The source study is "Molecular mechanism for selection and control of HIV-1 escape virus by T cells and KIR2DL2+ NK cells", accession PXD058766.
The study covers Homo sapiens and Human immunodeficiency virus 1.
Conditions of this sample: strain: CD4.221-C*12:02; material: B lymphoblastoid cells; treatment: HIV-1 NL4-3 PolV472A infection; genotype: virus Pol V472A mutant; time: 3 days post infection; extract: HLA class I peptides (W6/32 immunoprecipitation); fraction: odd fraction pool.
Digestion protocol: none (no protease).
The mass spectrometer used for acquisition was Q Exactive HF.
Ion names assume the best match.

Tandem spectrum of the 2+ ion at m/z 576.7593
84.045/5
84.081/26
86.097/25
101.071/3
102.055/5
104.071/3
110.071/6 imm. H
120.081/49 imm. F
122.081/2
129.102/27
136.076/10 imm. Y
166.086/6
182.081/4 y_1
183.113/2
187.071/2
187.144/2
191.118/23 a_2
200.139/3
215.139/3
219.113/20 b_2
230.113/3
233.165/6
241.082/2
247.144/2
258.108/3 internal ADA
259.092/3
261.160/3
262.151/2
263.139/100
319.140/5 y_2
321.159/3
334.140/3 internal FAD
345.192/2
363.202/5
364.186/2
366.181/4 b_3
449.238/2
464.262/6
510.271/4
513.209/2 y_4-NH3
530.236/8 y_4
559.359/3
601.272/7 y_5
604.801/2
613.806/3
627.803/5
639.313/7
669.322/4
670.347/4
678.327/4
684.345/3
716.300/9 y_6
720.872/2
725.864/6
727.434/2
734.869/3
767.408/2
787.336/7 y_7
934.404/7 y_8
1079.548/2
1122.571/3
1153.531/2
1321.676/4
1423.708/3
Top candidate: FAFADAPNHY
Est. probability: 99%
Also possible: none close
Calculated mass: 1151.5036 Da
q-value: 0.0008
Protein match: TBC1 domain family member 22A (TBC1D22A, Q8WUA7)
Protein positions: 506-515
Precursor neutral mass: 1151.504 Da
Stretches of unproven order: F1-A2, P7-N8